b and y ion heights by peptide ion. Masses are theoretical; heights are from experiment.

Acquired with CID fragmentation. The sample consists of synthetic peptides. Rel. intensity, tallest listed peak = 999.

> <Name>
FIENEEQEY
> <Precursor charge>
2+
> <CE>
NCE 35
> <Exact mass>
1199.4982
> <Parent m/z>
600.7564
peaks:
> 182.081 260 [y1]
> 261.160 88 [b2]
> 311.124 157 [y2]
> 390.202 172 [b3]
> 439.182 463 [y3]
> 504.245 112 [b4]
> 568.225 410 [y4]
> 633.288 515 [b5]
> 697.268 60 [y5]
> 762.330 581 [b6]
> 811.310 245 [y6]
> 890.389 390 [b7]
> 940.353 16 [y7]
> 1019.432 999 [b8]
> 1053.437 6 [y8]

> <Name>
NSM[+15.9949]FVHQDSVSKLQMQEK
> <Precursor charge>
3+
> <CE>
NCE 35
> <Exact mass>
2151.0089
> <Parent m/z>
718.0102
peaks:
> 268.131 7 [y4^2]
> 276.155 24 [y2]
> 332.160 12 [y5^2]
> 349.118 10 [b3]
> 404.214 16 [y3]
> 488.203 10 [b8^2]
> 496.186 179 [b4]
> 496.266 179 [y8^2]
> 535.254 252 [y4]
> 545.800 31 [y9^2]
> 581.253 34 [b10^2]
> 589.316 40 [y10^2]
> 595.254 50 [b5]
> 624.769 43 [b11^2]
> 663.313 37 [y5]
> 732.313 35 [b6]
> 745.359 299 [b13^2]
> 776.397 472 [y6]
> 779.388 21 [y13^2]
> 809.388 29 [b14^2]
> 860.372 74 [b7]
> 874.908 82 [b15^2]
> 902.457 87 [y15^2]
> 904.492 114 [y7]
> 938.938 999 [b16^2]
> 975.399 21 [b8]
> 991.524 45 [y8]
> 1062.431 19 [b9]
> 1090.593 4 [y9]
> 1177.625 12 [y10]
> 1248.531 14 [b11]
> 1292.651 90 [y11]
> 1376.626 45 [b12]
> 1420.710 16 [y12]
> 1617.769 2 [b14]
> 1748.809 10 [b15]
> 1803.906 8 [y15]

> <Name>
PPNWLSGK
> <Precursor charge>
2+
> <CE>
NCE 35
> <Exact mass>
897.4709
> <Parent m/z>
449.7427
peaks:
> 147.113 47 [y1]
> 195.113 45 [b2]
> 204.134 74 [y2]
> 291.166 206 [y3]
> 295.668 4 [y5^2]
> 309.156 54 [b3]
> 352.690 8 [y6^2]
> 401.216 999 [y7^2]
> 404.250 70 [y4]
> 495.235 59 [b4]
> 590.330 106 [y5]
> 608.319 180 [b5]
> 695.351 141 [b6]
> 704.373 221 [y6]
> 752.373 91 [b7]
> 801.425 968 [y7]

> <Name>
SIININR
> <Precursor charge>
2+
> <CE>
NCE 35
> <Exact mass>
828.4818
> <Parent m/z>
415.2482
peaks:
> 175.119 15 [y1]
> 201.123 332 [b2]
> 289.162 97 [y2]
> 314.207 105 [b3]
> 315.190 257 [y5^2]
> 371.732 16 [y6^2]
> 402.246 84 [y3]
> 428.250 29 [b4]
> 516.289 309 [y4]
> 541.334 36 [b5]
> 629.373 999 [y5]
> 655.377 10 [b6]
> 742.457 1 [y6]

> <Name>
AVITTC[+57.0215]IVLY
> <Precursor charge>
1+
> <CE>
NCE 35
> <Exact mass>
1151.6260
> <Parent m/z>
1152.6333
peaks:
> 385.245 5 [b4]
> 486.292 16 [b5]
> 507.318 2 [y4]
> 646.323 64 [b6]
> 667.348 29 [y5]
> 759.407 218 [b7]
> 768.396 9 [y6]
> 858.475 821 [b8]
> 869.444 26 [y7]
> 971.559 999 [b9]
> 982.528 24 [y8]
> 1081.596 6 [y9]

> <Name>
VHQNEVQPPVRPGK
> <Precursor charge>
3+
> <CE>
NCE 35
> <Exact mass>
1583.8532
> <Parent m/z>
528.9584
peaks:
> 183.100 3 [b3^2]
> 204.134 1 [y2]
> 229.148 7 [y4^2]
> 237.135 136 [b2]
> 240.122 2 [b4^2]
> 278.682 2 [y5^2]
> 301.187 16 [y3]
> 304.643 43 [b5^2]
> 327.208 35 [y6^2]
> 354.177 127 [b6^2]
> 365.193 41 [b3]
> 375.735 849 [y7^2]
> 418.206 126 [b7^2]
> 439.764 23 [y8^2]
> 457.288 13 [y4]
> 466.733 33 [b8^2]
> 479.236 24 [b4]
> 489.298 49 [y9^2]
> 515.259 5 [b9^2]
> 553.819 8 [y10^2]
> 556.357 16 [y5]
> 564.793 2 [b10^2]
> 608.279 342 [b5]
> 610.841 67 [y11^2]
> 642.844 31 [b11^2]
> 653.409 201 [y6]
> 674.870 466 [y12^2]
> 691.370 12 [b12^2]
> 707.347 260 [b6]
> 719.881 24 [b13^2]
> 743.400 12 [y13^2]
> 750.462 999 [y7]
> 835.406 314 [b7]
> 878.521 51 [y8]
> 932.458 1 [b8]
> 977.589 2 [y9]
> 1106.632 1 [y10]
> 1128.580 1 [b10]
> 1220.675 1 [y11]

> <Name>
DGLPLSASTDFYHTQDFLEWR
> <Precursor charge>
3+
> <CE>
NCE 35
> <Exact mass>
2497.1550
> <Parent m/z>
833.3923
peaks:
> 286.140 154 [b3]
> 361.198 79 [y2]
> 375.700 3 [y5^2]
> 383.193 32 [b4]
> 433.214 3 [y6^2]
> 490.241 27 [y3]
> 496.277 81 [b5]
> 497.243 24 [y7^2]
> 547.767 10 [y8^2]
> 583.309 88 [b6]
> 603.325 17 [y4]
> 654.346 105 [b7]
> 697.828 55 [y10^2]
> 702.825 5 [b13^2]
> 741.378 67 [b8]
> 750.393 102 [y5]
> 753.349 10 [b14^2]
> 771.362 67 [y11^2]
> 817.378 17 [b15^2]
> 842.425 14 [b9]
> 865.420 41 [y6]
> 874.892 25 [b16^2]
> 879.400 112 [y13^2]
> 922.916 999 [y14^2]
> 948.426 27 [b17^2]
> 957.452 33 [b10]
> 993.479 135 [y7]
> 1004.968 60 [b18^2]
> 1058.492 329 [y17^2]
> 1094.526 26 [y8]
> 1104.521 13 [b11]
> 1231.585 15 [y9]
> 1267.584 12 [b12]
> 1394.649 5 [y10]
> 1404.643 2 [b13]
> 1541.717 8 [y11]
> 1656.744 1 [y12]

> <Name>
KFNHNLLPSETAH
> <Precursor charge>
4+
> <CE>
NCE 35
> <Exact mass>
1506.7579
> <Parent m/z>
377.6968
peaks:
> 156.077 370 [y1]
> 164.584 32 [y3^2]
> 214.443 9 [b5^3]
> 227.114 111 [y2]
> 229.106 79 [y4^2]
> 252.138 24 [b6^3]
> 264.140 176 [b4^2]
> 272.622 19 [y5^2]
> 276.171 52 [b2]
> 289.833 49 [b7^3]
> 321.148 481 [y6^2]
> 321.161 481 [b5^2]
> 322.184 72 [b8^3]
> 328.162 489 [y3]
> 351.194 240 [b9^3]
> 377.690 40 [y7^2]
> 377.703 40 [b6^2]
> 390.214 49 [b3]
> 394.208 197 [b10^3]
> 411.539 186 [y11^3]
> 427.891 58 [b11^3]
> 434.232 999 [y8^2]
> 434.245 999 [b7^2]
> 451.570 224 [b12^3]
> 457.204 229 [y4]
> 460.562 764 [y12^3]
> 482.772 226 [b8^2]
> 491.254 21 [y9^2]
> 526.288 360 [b9^2]
> 527.273 129 [b4]
> 544.236 45 [y5]
> 559.783 9 [y10^2]
> 590.809 65 [b10^2]
> 641.289 112 [y6]
> 641.315 112 [b5]
> 641.333 112 [b11^2]
> 690.339 1 [y12^2]
> 754.373 14 [y7]
> 754.399 14 [b6]
> 867.457 6 [y8]
> 867.484 6 [b7]

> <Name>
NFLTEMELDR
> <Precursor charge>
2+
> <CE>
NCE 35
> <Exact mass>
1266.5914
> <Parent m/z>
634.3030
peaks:
> 262.119 240 [b2]
> 290.146 79 [y2]
> 332.160 1 [y5^2]
> 375.203 463 [b3]
> 403.230 103 [y3]
> 447.205 8 [y7^2]
> 476.250 146 [b4]
> 503.747 45 [y8^2]
> 532.273 161 [y4]
> 577.282 109 [y9^2]
> 605.293 142 [b5]
> 663.313 257 [y5]
> 736.333 65 [b6]
> 792.356 335 [y6]
> 865.376 58 [b7]
> 893.403 999 [y7]
> 978.460 60 [b8]
> 1006.487 832 [y8]
> 1093.487 47 [b9]
> 1153.556 5 [y9]